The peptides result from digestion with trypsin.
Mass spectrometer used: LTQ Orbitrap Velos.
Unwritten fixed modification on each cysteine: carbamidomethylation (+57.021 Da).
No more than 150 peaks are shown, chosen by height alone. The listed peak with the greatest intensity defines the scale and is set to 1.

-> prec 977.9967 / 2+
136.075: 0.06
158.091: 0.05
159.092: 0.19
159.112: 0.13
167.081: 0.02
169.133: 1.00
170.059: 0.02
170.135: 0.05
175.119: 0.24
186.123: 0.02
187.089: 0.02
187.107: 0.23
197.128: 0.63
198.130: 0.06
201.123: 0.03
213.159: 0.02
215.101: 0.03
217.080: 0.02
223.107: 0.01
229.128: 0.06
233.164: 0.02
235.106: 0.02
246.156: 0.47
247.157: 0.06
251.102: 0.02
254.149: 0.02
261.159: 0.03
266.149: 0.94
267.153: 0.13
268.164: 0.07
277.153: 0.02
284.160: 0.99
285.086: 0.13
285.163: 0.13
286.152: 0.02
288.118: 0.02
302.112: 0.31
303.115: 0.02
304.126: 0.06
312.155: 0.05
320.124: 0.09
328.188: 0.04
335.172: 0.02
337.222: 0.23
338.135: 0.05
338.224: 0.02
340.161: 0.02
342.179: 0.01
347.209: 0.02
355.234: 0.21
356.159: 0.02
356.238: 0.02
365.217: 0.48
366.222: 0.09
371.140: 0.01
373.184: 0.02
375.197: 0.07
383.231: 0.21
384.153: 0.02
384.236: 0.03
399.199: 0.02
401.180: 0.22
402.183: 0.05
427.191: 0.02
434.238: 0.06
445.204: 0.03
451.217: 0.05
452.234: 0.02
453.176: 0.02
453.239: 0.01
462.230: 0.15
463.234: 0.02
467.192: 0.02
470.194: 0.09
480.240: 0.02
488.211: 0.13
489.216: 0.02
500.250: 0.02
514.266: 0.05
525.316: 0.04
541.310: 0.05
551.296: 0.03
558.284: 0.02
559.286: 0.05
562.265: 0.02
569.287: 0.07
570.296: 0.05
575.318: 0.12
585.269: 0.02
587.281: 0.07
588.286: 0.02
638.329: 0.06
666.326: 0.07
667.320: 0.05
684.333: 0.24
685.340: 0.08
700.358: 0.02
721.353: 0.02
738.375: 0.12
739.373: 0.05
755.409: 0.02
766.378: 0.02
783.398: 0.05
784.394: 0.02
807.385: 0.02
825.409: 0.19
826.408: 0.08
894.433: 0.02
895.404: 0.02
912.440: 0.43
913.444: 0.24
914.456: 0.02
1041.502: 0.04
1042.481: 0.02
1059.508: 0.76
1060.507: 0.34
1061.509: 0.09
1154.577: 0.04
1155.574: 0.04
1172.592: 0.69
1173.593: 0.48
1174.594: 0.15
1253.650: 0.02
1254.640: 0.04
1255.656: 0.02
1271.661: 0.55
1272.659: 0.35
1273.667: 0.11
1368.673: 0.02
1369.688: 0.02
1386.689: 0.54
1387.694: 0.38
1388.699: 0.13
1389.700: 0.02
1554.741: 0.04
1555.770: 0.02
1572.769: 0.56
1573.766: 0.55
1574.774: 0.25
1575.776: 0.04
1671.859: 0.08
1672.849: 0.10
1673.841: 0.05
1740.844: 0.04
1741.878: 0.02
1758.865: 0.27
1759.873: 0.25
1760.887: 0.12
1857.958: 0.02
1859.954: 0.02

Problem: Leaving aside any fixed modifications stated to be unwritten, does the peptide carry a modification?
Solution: No modification to report.

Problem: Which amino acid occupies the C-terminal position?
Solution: Arginine (R).

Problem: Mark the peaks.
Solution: 175.119 -> y1 +R; 246.156 -> y2 +A; 375.197 -> y3 +E; 462.230 -> y4 +S; 575.318 -> y5 +L; 738.375 -> y6 +Y; 825.409 -> y7 +S; 912.440 -> y8 +S; 1059.508 -> y9 +F; 1172.592 -> y10 +L; 1271.661 -> y11 +V; 1386.689 -> y12 +D; 1572.769 -> y13 +W; 1758.865 -> y15 +SV; 197.128 -> b2 +PV; 284.160 -> b3 +S; 383.231 -> b4 +V; 684.333 -> b6 +WD; 783.398 -> b7 +V; 158.091 -> y1-NH3; 229.128 -> y2-NH3; 445.204 -> y4-NH3; 558.284 -> y5-NH3; 721.353 -> y6-NH3; 894.433 -> y8-H2O; 1041.502 -> y9-H2O; 1042.481 -> y9-NH3; 1154.577 -> y10-H2O; 1155.574 -> y10-NH3; 1253.650 -> y11-H2O; 1254.640 -> y11-NH3; 1368.673 -> y12-H2O; 1740.844 -> y15-H2O; 266.149 -> b3-H2O; 365.217 -> b4-H2O; 551.296 -> b5-H2O; 666.326 -> b6-H2O; 169.133 -> a2; 355.234 -> a4; 755.409 -> a7; 159.112 -> VS-CO internal; 187.107 -> VS internal; 201.123 -> LS internal; 213.159 -> VL internal; 215.101 -> DV internal; 217.080 -> SE internal; 223.107 -> SY-CO internal; 233.164 -> LF-CO internal; 235.106 -> FS internal; 251.102 -> SY internal; 261.159 -> LF internal; 277.153 -> YL internal; 286.152 -> VW internal; 288.118 -> SEA internal; 302.112 -> WD internal; 320.124 -> SSY-H2O internal; 328.188 -> DVL internal; 338.135 -> SSY internal; 373.184 -> SVW internal; 401.180 -> VWD internal; 451.217 -> SSYL internal; 488.211 -> SVWD internal; 500.250 -> VWDV internal; 514.266 -> WDVL internal; 136.075 -> Y immonium; 159.092 -> W immonium; 170.135 -> a2 M+1; 198.130 -> b2 M+1; 247.157 -> y2 M+1; 267.153 -> b3-H2O M+1; 285.163 -> b3 M+1; 303.115 -> WD internal M+1; 356.238 -> a4 M+1; 366.222 -> b4-H2O M+1; 384.236 -> b4 M+1; 402.183 -> VWD internal M+1; 463.234 -> y4 M+1; 489.216 -> SVWD internal M+1; 685.340 -> b6 M+1; 739.373 -> y6 M+1; 826.408 -> y7 M+1; 913.444 -> y8 M+1; 1060.507 -> y9 M+1; 1061.509 -> y9 M+2; 1173.593 -> y10 M+1; 1174.594 -> y10 M+2; 1272.659 -> y11 M+1; 1273.667 -> y11 M+2; 1387.694 -> y12 M+1; 1388.699 -> y12 M+2; 1389.700 -> y12 M+3; 1573.766 -> y13 M+1; 1574.774 -> y13 M+2; 1575.776 -> y13 M+3; 1759.873 -> y15 M+1; 1760.887 -> y15 M+2

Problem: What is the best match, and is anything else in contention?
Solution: {"PVSVWDVLFSSYLSEAR": "99%"}